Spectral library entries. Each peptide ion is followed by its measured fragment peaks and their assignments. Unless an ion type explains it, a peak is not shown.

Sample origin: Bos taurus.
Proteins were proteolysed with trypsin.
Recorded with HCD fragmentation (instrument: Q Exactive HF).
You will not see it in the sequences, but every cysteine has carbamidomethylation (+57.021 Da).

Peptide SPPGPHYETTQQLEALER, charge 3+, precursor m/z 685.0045
* 157.097 = 10000 a2
* 175.119 = 2676 y1
* 185.092 = 4216 b2
* 230.112 = 938 int TQ
* 264.134 = 887 b3-H2O
* 304.163 = 798 y2
* 417.248 = 1138 y3
* 488.282 = 5859 y4
* 552.260 = 801 int PGPHY
* 599.317 = 890 y5-H2O
* 617.326 = 8623 y5
* 681.302 = 1133 int PGPHYE
* 730.408 = 8076 y6
* 841.446 = 1882 y7-NH3
* 858.463 = 5015 y7
* 934.962 = 1554 y16²⁺
* 966.423 = 1533 b9
* 969.501 = 864 y8-NH3
* 986.523 = 1249 y8
* 1049.474 = 958 b10-H2O
* 1067.471 = 817 b10
* 1195.531 = 1044 b11
ID confidence: confident, 99%

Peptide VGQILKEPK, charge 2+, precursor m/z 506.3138
* 147.113 = 3353 y1
* 226.155 = 2120 y2-H2O
* 242.150 = 1526 y4-H2O²⁺
* 244.166 = 10000 y2
* 285.156 = 4802 b3
* 355.198 = 2287 y3-H2O
* 501.303 = 2006 y4
* 614.383 = 2887 y5
* 727.467 = 3559 y6
* 912.551 = 2796 y8
ID confidence: confident, 99%

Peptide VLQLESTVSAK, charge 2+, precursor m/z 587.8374
* 147.112 = 5096 y1
* 185.165 = 10000 a2
* 213.159 = 4782 b2
* 341.218 = 3812 b3
* 592.328 = 3246 y6
* 721.372 = 4041 y7
* 834.451 = 8934 y8
* 962.510 = 3812 y9
ID confidence: confident, 99%

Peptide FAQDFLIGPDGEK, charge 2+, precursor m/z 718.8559
* 147.112 = 1345 y1
* 191.119 = 2842 a2
* 219.112 = 1750 b2
* 244.091 = 1142 int QD
* 261.159 = 604 int FL
* 263.103 = 605 int DF
* 333.176 = 1636 y3
* 347.171 = 916 b3
* 376.186 = 726 int DFL
* 391.162 = 655 int QDF
* 462.197 = 936 b4
* 545.253 = 1904 y5
* 584.271 = 864 y6-H2O
* 600.799 = 612 y11-H2O²⁺
* 602.278 = 10000 y6
* 715.362 = 4246 y7
* 722.351 = 655 b6
* 828.446 = 2856 y8
* 975.519 = 2213 y9
* 1090.548 = 2499 y10
* 1218.605 = 1021 y11
ID confidence: confident, 99%